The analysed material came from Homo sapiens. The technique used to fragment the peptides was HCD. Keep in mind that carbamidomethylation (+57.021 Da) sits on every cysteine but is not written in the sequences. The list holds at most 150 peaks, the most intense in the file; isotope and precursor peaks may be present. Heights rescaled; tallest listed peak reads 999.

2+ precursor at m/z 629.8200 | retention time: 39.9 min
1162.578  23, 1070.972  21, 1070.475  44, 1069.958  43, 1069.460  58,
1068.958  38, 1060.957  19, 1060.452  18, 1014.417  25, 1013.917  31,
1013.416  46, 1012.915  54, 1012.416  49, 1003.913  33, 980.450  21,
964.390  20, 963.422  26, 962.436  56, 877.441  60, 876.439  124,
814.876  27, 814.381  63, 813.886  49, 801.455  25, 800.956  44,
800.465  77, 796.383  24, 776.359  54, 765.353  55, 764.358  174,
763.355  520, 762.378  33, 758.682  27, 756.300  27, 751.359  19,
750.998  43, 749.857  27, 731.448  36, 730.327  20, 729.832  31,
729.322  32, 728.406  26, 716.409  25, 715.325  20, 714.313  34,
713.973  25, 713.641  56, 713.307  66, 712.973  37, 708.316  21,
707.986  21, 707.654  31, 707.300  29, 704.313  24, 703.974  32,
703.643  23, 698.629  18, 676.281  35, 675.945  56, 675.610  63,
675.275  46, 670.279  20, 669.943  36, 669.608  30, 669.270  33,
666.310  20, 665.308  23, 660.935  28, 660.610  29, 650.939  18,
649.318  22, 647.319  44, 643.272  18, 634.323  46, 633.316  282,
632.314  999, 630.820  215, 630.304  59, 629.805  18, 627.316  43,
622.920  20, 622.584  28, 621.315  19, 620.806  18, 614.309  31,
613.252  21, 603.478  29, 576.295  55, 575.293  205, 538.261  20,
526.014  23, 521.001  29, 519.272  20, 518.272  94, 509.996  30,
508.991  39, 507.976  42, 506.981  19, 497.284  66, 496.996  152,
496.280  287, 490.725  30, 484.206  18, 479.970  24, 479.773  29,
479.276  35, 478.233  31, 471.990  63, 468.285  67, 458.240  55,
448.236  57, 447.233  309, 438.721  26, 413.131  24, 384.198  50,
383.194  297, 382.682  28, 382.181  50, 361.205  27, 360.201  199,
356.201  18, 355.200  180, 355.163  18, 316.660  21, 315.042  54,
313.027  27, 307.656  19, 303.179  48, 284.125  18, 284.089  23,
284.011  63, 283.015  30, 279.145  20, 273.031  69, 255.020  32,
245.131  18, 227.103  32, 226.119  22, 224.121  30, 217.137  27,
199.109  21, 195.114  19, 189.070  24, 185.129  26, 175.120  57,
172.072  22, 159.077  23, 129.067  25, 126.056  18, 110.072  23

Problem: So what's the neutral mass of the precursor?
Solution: M = (m/z − 1.00728) × 2 = 1257.625 Da.

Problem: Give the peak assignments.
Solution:
  175.12 y1
  303.18 y3
  360.20 y4
  447.23 y5
  518.27 y6
  575.29 y7
  632.31 y8
  316.66 y8^2+
  763.36 y9
  382.18 y9^2+
  876.44 y10
  438.72 y10^2+
  383.19 b4
  496.28 b5
  627.32 b6
  279.15 y7-H2O^2+
  614.31 y8-H2O
  307.66 y8-H2O^2+
  355.20 a4
  468.29 a5
  620.81 precursor-H2O^2+
  129.07 GA internal
  159.08 TG internal
  189.07 MG internal
  356.20 a4 isotope
  361.21 y4 isotope
  382.68 y9^2+ isotope
  384.20 b4 isotope
  448.24 y5 isotope
  497.28 b5 isotope
  519.27 y6 isotope
  576.30 y7 isotope
  633.32 y8 isotope
  634.32 y8 2nd isotope
  764.36 y9 isotope
  877.44 y10 isotope

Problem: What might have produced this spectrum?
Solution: [Gln->pyro-Glu]-QTGLLMGGASGGAR (firm)

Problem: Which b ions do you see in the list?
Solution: b4, b5 and b6.

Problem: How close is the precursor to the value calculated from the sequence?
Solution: Taking 629.8141 as the calculated m/z, the error equals +9.4 ppm.

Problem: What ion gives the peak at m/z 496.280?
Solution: m/z 496.280, ion b5, the first 5 residues (QTGLL), charge 1+.

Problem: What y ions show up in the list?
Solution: y1, y3, y4, y5, y6, y7, y8, y9 and y10.